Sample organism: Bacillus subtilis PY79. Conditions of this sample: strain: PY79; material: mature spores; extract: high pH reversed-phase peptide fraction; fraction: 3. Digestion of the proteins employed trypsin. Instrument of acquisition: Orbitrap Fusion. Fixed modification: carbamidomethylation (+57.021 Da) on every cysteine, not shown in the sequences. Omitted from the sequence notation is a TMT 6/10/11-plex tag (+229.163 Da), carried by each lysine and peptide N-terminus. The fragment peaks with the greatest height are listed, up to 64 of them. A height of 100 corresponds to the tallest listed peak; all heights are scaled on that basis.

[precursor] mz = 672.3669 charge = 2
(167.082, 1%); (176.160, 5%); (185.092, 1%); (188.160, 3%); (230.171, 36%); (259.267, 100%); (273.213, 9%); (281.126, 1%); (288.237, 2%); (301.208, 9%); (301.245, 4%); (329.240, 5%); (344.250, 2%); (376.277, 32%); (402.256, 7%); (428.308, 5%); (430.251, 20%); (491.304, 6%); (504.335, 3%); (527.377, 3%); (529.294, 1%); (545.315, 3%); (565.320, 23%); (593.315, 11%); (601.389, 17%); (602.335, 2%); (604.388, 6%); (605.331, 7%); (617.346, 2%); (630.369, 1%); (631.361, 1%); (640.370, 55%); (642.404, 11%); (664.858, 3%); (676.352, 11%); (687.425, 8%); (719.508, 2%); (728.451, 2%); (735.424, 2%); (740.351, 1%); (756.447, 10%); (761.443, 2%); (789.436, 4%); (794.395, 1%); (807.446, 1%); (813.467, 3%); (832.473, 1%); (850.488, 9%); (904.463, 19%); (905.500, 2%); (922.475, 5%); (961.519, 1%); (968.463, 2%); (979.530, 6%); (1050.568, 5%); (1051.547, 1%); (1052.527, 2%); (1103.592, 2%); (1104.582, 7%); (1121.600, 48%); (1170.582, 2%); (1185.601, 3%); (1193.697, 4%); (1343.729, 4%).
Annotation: 376.277 is y1, 491.304 is y2, 604.388 is y3, 301.208 is b1, 430.251 is b2, 593.315 is b3, 740.351 is b4, 968.463 is b6, 687.425 is y4-CH4SO, 850.488 is y5-CH4SO, 979.530 is y6-CH4SO, 676.352 is b4-CH4SO, 789.436 is b5-CH4SO, 904.463 is b6-CH4SO, 273.213 is a1, 402.256 is a2, 565.320 is a3, 640.370 is precursor-CH4SO 2+, 1343.729 is precursor, 230.171 is cleaved tag
Putative peptide: AEYM[Oxidation]LDK
P(correct): 99%
PTMs: oxidation on M4; Molecular formula: C54[13C]8H100N10[15N]2O18S; Explained intensity: 49%; Order not fixed by the main ion series: none